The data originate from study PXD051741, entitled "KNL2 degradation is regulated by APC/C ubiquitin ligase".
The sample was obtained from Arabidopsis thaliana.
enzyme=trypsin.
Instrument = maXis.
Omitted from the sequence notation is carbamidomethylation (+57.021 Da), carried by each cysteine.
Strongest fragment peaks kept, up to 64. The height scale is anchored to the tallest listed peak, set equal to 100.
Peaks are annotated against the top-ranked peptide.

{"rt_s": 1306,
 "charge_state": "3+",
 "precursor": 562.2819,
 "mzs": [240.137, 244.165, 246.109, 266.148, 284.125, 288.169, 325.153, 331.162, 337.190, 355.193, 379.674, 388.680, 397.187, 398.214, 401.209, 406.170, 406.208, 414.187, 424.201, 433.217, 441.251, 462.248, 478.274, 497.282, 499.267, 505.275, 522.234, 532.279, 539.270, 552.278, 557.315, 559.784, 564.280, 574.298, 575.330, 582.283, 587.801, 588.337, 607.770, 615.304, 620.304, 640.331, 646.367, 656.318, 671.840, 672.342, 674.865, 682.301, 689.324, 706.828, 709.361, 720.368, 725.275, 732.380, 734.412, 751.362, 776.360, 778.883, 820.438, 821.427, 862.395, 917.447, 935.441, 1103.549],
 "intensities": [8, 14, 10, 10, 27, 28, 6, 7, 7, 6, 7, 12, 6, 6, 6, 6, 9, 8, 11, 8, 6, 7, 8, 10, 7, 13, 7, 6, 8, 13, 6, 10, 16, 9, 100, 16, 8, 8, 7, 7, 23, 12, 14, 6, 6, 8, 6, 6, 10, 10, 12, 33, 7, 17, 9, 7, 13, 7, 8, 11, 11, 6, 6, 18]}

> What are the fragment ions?
- y2+ +PK, 244.165
- y4+ +PH, 478.274
- y5+ +P, 575.330
- y5++, 288.169
- y6+ +A, 646.367
- y8+ +SS, 820.438
- y11+ +PAD, 1103.549
- y11++, 552.278
- y12++ +A, 587.801
- y14++ +PA, 671.840
- y15++ +P, 720.368
- b3+ +SAS, 246.109
- b7+, 582.283
- y9-H2O+, 917.447
- b4-H2O+, 325.153
- b7-H2O+, 564.280
- internal PAA, 240.137
- internal PPA, 266.148
- internal PAD, 284.125
- internal PPAAPA, 505.275
- y14++ 13C, 672.342

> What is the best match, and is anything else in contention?
SASPPAAPADSSAPPHPK (high, 99%)